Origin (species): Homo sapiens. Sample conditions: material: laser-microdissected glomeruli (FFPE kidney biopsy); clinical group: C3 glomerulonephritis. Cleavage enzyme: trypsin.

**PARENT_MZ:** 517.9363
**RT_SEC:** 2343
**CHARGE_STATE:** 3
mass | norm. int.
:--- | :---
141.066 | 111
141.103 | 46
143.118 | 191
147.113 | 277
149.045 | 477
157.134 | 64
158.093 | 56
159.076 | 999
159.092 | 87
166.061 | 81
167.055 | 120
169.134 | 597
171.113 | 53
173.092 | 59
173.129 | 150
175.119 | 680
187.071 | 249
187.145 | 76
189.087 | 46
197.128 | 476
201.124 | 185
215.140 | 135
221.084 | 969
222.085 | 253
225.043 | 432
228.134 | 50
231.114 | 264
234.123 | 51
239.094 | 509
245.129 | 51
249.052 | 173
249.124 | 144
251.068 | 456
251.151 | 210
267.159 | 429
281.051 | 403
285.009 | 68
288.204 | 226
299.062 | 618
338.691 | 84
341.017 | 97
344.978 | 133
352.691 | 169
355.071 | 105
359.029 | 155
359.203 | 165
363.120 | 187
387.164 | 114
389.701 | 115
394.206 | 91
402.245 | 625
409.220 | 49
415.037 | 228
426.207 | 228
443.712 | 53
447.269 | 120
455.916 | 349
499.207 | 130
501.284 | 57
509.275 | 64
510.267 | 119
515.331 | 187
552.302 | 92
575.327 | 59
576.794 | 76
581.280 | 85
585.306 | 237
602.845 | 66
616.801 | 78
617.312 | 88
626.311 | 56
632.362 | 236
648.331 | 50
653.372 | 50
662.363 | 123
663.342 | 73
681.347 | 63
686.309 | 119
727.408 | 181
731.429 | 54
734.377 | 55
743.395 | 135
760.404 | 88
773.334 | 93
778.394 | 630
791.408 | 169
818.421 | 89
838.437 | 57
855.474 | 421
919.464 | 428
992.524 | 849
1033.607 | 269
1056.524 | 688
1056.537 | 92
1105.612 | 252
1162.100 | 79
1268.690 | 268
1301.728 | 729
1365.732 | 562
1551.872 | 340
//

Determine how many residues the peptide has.
Peptide length = 14 residues.

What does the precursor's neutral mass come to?
In daltons, 1550.787, from (m/z − 1.00728) × 3.

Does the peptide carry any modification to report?
Yes (oxidation on M9).

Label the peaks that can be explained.
175.12,y1+
288.20,y2+
402.25,y4+
515.33,y5+
662.36,y6+
791.41,y7+
919.46,y8+
1056.52,y9+
585.31,y10++
1268.69,y11+
1365.73,y12+
455.92,y12+++
187.07,b2+
158.09,y1-NH3+
727.41,y7-CH4SO+
992.52,y9-CH4SO+
1105.61,y10-CH4SO+
576.79,y10-NH3++
1301.73,y12-CH4SO+
159.08,a2+
228.13,IGG internal
447.27,PVIH internal
575.33,PVIHQ internal

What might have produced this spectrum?
DAPVIHQEM(ox)IGGLR
Confidence: 99%